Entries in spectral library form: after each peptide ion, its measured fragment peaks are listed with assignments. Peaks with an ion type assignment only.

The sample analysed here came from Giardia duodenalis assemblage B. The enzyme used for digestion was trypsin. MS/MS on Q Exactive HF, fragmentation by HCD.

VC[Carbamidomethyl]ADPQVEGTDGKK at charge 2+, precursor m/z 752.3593
129.102 ... 13 y1-H2O+
130.085 ... 4 y1-NH3+
133.042 ... 5 immonium C(cam)
147.113 ... 9 y1+
186.123 ... 3 int. GK
204.080 ... 4 int. C[Carbamidomethyl]A-CO
226.118 ... 10 int. PQ
232.075 ... 8 int. C[Carbamidomethyl]A
232.111 ... 16 a2+
260.106 ... 68 b2+
325.186 ... 5 int. PQV
331.143 ... 11 b3+
332.229 ... 7 y3+
347.101 ... 39 int. C[Carbamidomethyl]AD
446.170 ... 29 b4+
529.777 ... 25 y10++
587.288 ... 4 y11++
605.325 ... 17 y6+
671.275 ... 4 b6+
694.308 ... 3 y13-NH3++
702.824 ... 12 y13++
716.351 ... 5 y7-H2O+
734.368 ... 19 y7+
743.355 ... 3 parent-H2O++
770.343 ... 5 b7+
833.436 ... 13 y8+
1040.539 ... 8 y10-H2O+
1041.517 ... 4 y10-NH3+
1058.547 ... 100 y10+
1173.576 ... 17 y11+
1244.613 ... 27 y12+
Reliability: near certain, 99%

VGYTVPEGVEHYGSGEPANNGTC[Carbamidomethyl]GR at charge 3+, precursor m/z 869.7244
201.124 ... 4 int. TV
227.103 ... 3 int. PE
247.109 ... 6 y4++
265.118 ... 3 int. YT
304.130 ... 13 int. GYT-H2O
320.162 ... 6 b3+
322.140 ... 5 int. GYT
383.194 ... 3 int. VPEG
403.198 ... 29 b4-H2O+
421.207 ... 13 b4+
473.712 ... 4 y9++
492.282 ... 7 a5+
502.263 ... 11 b5-H2O+
520.279 ... 4 b5+
550.239 ... 3 y5+
649.293 ... 8 int. PEGVEH
664.287 ... 4 y6+
778.322 ... 4 y7+
788.831 ... 3 y15++
789.331 ... 4 y15++ M+1
853.357 ... 5 y16++
931.392 ... 6 y18++
931.900 ... 8 y18++ M+1
946.416 ... 26 y9+
1035.423 ... 8 y20-H2O++
1035.937 ... 12 y20-NH3++
1044.446 ... 100 y20++
1093.966 ... 10 y21++
1132.472 ... 6 y11+
1144.496 ... 9 y22++
1219.511 ... 4 y12+
1254.539 ... 4 y24++
1276.527 ... 17 y13+
1439.602 ... 10 y14+
1576.667 ... 6 y15+
1705.700 ... 3 y16+
Reliability: near certain, 99%

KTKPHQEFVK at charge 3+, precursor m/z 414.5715
101.071 ... 5 immonium Q
110.072 ... 16 immonium H
120.081 ... 9 immonium F
129.102 ... 100 y1-H2O+
130.086 ... 36 y1-NH3+
147.113 ... 35 y1+
212.140 ... 4 b2-H2O+
213.123 ... 3 b2-NH3+
226.154 ... 3 int. KP
230.150 ... 11 b2+
235.119 ... 8 int. PH
246.182 ... 4 y2+
258.109 ... 3 int. QE
277.118 ... 3 int. EF
288.169 ... 4 b5-NH3++
393.250 ... 3 y3+
394.208 ... 6 y6++
405.177 ... 3 int. QEF
408.896 ... 42 parent-NH3+++
416.719 ... 10 b7-NH3++
425.232 ... 5 b7++
442.735 ... 22 y7++
464.264 ... 7 int. TKPH
490.256 ... 13 b8-NH3++
492.222 ... 3 int. PHQE
498.765 ... 5 b8++
506.780 ... 6 y8++
522.293 ... 4 y4+
539.790 ... 4 b9-NH3++
548.301 ... 2 b9++
548.796 ... 3 y9-NH3++
557.307 ... 14 y9++
633.325 ... 5 y5-NH3+
639.291 ... 5 int. PHQEF
650.353 ... 7 y5+
738.357 ... 4 int. PHQEFV
787.409 ... 6 y6+
867.435 ... 2 y7-NH3+
884.464 ... 22 y7+
Reliability: near certain, 99%

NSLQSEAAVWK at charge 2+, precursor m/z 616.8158
86.097 ... 100 immonium L/I
87.056 ... 8 a1+
101.071 ... 56 immonium Q
102.055 ... 8 immonium E
129.102 ... 67 y1-H2O+
130.087 ... 11 y1-NH3+
147.113 ... 23 y1+
174.087 ... 11 a2+
202.082 ... 17 b2+
297.155 ... 8 b3-H2O+
315.166 ... 13 b3+
333.193 ... 16 y2+
790.410 ... 20 y7+
901.448 ... 8 y8-NH3+
918.465 ... 12 y8+
Reliability: near certain, 99%

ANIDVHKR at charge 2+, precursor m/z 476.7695
72.081 ... 7 immonium V
84.081 ... 15 immonium K-NH3
86.097 ... 42 immonium L/I
87.056 ... 2 immonium N
88.040 ... 3 immonium D
110.072 ... 13 immonium H
112.087 ... 2 immonium R-NH3
158.092 ... 8 a2+
169.061 ... 19 b2-NH3+
175.119 ... 34 y1+
186.087 ... 100 b2+
200.139 ... 11 int. NI-CO
201.124 ... 2 int. ID-CO
228.135 ... 5 int. NI
229.119 ... 3 int. ID
266.162 ... 4 int. HK
270.174 ... 8 y4++
299.172 ... 4 b3+
303.213 ... 13 y2+
327.688 ... 9 y5++
343.162 ... 3 int. NID
352.164 ... 2 int. DVH
375.226 ... 4 y6-H2O++
384.230 ... 29 y6++
414.197 ... 7 b4+
423.246 ... 2 y3-NH3+
432.740 ... 6 y7-NH3++
440.273 ... 25 y3+
441.250 ... 18 y7++
467.762 ... 3 parent-H2O++
468.255 ... 14 parent-NH3++
480.256 ... 2 int. DVHK
539.341 ... 34 y4+
636.361 ... 3 y5-H2O+
637.347 ... 4 y5-NH3+
654.368 ... 70 y5+
750.424 ... 3 y6-NH3+
767.452 ... 27 y6+
Reliability: near certain, 99%

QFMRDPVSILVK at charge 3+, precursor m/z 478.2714
101.071 ... 15 a1+
104.053 ... 19 immonium M
120.081 ... 22 immonium F
129.102 ... 87 y1-H2O+
130.086 ... 43 y1-NH3+
147.113 ... 59 y1+
169.133 ... 10 int. PV-CO
173.128 ... 50 int. SI-CO
197.129 ... 6 int. PV
199.181 ... 8 int. IL-CO
201.123 ... 43 int. SI
227.175 ... 7 int. IL
246.181 ... 41 y2+
248.140 ... 11 a2+
272.135 ... 12 int. RD
273.629 ... 9 b4-NH3++
284.163 ... 7 int. PVS
314.207 ... 38 int. SIL
330.650 ... 62 b5-H2O++
331.146 ... 30 b5-NH3++
359.266 ... 24 y3+
379.179 ... 10 a3+
379.671 ... 7 b6-NH3++
390.146 ... 8 b3-NH3+
397.244 ... 9 int. PVSI
413.276 ... 6 int. VSIL
472.270 ... 22 parent-H2O+++
472.350 ... 6 y4+
472.599 ... 14 parent-NH3+++
528.768 ... 20 b9-H2O++
546.250 ... 15 b4-NH3+
559.383 ... 63 y5+
579.341 ... 16 y10++
585.311 ... 15 b10-H2O++
658.443 ... 7 y6+
660.287 ... 7 b5-H2O+
661.275 ... 100 b5-NH3+
755.499 ... 12 y7+
758.332 ... 25 b6-NH3+
857.407 ... 9 b7-NH3+
943.446 ... 12 b8-H2O+
1056.543 ... 12 b9-H2O+
1057.519 ... 7 b9-NH3+
Reliability: near certain, 99%